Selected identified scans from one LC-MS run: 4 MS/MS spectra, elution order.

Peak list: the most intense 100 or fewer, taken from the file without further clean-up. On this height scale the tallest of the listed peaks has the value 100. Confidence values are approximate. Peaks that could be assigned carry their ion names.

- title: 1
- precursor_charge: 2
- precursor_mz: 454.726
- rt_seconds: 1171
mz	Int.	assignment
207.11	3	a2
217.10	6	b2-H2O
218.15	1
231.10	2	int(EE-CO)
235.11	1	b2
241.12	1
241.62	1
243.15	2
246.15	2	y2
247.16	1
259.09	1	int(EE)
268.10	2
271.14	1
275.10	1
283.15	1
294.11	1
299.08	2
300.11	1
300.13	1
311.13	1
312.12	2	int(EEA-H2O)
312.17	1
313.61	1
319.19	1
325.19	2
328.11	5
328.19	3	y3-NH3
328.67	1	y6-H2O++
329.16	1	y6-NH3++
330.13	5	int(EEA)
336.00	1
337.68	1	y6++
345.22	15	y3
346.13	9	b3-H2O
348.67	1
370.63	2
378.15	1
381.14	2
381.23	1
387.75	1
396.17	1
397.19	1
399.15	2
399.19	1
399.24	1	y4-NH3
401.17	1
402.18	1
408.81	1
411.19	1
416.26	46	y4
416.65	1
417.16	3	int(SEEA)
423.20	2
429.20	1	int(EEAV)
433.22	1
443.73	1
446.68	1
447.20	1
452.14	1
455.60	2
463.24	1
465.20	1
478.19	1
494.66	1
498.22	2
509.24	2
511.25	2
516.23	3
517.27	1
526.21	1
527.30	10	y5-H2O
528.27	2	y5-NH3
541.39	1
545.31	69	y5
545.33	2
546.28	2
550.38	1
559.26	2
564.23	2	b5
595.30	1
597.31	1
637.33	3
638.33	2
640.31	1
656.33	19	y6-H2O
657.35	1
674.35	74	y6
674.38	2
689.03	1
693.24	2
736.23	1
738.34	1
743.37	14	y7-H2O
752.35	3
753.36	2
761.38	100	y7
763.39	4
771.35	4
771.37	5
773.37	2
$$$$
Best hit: FSEEAVAR (prob. 99%)

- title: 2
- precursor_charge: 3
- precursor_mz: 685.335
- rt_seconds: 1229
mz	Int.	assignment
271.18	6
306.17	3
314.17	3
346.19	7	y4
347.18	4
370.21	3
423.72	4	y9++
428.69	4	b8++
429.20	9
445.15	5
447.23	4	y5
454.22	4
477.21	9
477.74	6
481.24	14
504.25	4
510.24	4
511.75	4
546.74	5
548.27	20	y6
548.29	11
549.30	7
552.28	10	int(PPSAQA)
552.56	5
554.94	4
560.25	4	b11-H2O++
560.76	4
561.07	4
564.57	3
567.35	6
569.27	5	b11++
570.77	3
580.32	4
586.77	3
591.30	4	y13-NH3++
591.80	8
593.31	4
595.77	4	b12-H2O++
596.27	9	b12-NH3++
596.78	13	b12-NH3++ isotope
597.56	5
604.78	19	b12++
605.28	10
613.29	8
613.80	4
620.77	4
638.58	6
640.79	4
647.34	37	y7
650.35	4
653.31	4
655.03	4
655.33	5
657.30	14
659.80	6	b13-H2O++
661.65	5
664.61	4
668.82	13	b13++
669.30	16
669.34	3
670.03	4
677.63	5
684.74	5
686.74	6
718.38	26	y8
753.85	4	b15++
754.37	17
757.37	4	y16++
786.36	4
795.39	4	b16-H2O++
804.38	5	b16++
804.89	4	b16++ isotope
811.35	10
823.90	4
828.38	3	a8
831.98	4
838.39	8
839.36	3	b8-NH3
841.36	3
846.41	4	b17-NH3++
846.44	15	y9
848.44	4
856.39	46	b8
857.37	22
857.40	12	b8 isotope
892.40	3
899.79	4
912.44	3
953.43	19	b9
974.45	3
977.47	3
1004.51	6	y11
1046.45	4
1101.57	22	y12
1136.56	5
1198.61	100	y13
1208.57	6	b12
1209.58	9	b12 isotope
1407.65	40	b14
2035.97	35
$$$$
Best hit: TPGREDEAPPSAQAVTTGGGR (prob. 99%)

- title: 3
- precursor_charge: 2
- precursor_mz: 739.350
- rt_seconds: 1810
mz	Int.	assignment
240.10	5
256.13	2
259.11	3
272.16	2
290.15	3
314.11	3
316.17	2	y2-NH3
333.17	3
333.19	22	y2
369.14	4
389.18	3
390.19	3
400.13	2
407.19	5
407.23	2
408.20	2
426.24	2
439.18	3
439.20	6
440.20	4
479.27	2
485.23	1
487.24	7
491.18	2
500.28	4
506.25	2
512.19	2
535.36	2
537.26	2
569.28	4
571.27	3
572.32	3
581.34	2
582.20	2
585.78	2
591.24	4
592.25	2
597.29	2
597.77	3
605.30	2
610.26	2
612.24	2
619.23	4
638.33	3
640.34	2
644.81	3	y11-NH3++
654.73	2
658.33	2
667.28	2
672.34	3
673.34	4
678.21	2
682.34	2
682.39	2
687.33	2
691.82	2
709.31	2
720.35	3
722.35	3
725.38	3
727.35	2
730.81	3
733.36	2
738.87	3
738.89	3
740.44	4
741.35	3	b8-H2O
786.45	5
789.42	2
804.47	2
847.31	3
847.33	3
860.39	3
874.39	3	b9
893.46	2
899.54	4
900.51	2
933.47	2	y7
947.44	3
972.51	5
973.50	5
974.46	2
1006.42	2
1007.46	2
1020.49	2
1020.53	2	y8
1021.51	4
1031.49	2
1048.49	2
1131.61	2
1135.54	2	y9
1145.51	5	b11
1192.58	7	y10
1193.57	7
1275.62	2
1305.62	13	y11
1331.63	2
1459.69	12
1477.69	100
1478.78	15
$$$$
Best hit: DGIGDSTLDRDWK (prob. 99%)

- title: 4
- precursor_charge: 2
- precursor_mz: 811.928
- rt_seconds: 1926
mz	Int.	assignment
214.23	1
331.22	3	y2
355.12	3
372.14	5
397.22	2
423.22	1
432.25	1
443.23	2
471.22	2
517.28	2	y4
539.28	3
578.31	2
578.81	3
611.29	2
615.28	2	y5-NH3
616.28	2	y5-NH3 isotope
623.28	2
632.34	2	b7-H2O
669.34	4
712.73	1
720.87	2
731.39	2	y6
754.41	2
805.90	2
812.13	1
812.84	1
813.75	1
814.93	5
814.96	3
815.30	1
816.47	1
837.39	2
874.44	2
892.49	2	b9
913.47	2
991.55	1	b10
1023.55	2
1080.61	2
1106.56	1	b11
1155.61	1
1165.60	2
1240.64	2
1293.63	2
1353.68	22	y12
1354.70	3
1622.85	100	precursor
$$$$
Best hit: GVLPPGELEVDADRR (prob. 90%)

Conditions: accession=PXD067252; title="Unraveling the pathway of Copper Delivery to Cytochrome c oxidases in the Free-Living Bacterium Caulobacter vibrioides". Sampled organism(s): Caulobacter vibrioides NA1000. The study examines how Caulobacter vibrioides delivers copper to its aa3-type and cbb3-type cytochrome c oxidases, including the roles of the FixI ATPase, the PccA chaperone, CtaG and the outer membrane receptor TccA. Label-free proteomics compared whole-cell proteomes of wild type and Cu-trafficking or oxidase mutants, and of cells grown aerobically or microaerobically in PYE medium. Recorded for this sample: strain: NA1000; material: whole cells. The digestion used trypsin. Mass spectrometer used: timsTOF Pro.